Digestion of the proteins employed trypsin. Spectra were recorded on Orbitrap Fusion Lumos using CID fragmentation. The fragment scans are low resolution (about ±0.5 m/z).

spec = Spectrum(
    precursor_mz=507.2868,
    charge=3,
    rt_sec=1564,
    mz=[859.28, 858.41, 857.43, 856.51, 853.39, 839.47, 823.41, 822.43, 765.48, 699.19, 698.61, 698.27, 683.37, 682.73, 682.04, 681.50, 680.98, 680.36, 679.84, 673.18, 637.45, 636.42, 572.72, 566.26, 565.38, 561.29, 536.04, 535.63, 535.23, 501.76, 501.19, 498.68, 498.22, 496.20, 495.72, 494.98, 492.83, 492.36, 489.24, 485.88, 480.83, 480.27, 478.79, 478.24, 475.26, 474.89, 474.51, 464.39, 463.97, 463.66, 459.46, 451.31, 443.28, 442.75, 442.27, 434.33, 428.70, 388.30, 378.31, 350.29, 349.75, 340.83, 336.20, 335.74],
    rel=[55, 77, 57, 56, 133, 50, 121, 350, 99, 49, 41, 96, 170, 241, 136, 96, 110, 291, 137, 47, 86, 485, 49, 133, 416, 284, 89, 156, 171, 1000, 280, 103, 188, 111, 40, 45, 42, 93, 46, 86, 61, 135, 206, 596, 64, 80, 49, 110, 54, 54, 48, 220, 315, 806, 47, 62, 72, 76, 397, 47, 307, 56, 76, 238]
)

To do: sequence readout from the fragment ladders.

With a charge of 3+, the precursor at m/z 507.2868 amounts to 1518.839 Da as a neutral molecule.

The y series is read from the C-terminus and starts from water plus a proton (19.018):
y1 451.31: +432.29 = K(+304.21)
y2 565.38: +114.07 = N
y3 636.42: +71.04 = A
y4 765.48: +129.06 = E
y5 822.43: +56.95 = G
Whole peptide (MH+) minus the last y ion: 697.42 = a stretch that the mass alone does not identify

So far the sequence reads {697.42}GEANK(+304.21), with masses in place of the unread parts.

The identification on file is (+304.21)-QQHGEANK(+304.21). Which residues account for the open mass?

The gap of 697.42 is (+304.21)-QQH, calculated 697.383.
The whole peptide comes to 1518.840 Da, against 1518.839 measured.

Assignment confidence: near certain, 99%
Annotation:
- 451.31: y1
- 565.38: y2
- 636.42: y3
- 765.48: y4
- 822.43: y5
- 480.27: y6^2
- 561.29: b2
- 349.75: b3^2
- 378.31: b4^2
- 442.75: b5^2
- 478.24: b6^2
- 680.36: b3-18
- 535.23: b7^2 or y7-18^2
- 566.26: y2+i
- 637.45: y3+i
- 823.41: y5+i